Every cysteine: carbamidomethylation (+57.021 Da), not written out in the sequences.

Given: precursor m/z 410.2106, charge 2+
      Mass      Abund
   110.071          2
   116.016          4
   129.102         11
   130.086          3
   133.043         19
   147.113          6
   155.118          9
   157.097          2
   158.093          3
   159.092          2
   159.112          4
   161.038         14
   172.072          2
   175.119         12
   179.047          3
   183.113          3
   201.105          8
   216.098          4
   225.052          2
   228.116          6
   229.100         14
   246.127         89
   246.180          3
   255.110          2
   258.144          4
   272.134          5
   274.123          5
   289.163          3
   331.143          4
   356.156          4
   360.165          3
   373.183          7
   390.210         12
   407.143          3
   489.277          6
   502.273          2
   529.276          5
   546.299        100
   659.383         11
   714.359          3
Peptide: CIGVTNR 99%
Calculated monoisotopic mass: 818.4069 Da | Precursor error: -0.3 ppm | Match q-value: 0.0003 | From protein: Low-density lipoprotein receptor-related protein 2 (LRP2, P98164) | Measured neutral mass: 818.407 Da | Residues whose order the peaks leave open: none
Labelled peaks:
y1 175.119
y2 289.163
y3 390.210
y4 489.277
y5 546.299
y6 659.383
b2 274.123
b3 331.143
y1-NH3 158.093
y2-NH3 272.134
y3-NH3 373.183
y5-NH3 529.276
a1 133.043
a2 246.127
internal-GV-CO 129.102
internal-GV 157.097
internal-TN 216.098
internal-GVT 258.144

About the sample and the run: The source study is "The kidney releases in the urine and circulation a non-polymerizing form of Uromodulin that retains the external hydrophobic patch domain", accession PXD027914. Species: Homo sapiens. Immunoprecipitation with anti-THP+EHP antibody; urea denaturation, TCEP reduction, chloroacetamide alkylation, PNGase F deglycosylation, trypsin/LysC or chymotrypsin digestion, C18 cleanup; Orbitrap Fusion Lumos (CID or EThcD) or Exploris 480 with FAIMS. Recorded for this sample: material: urine; method: Orbitrap Exploris 480, FAIMS 3 compensation voltages, 180 min gradient. For digestion, trypsin was used. Fragmented using HCD.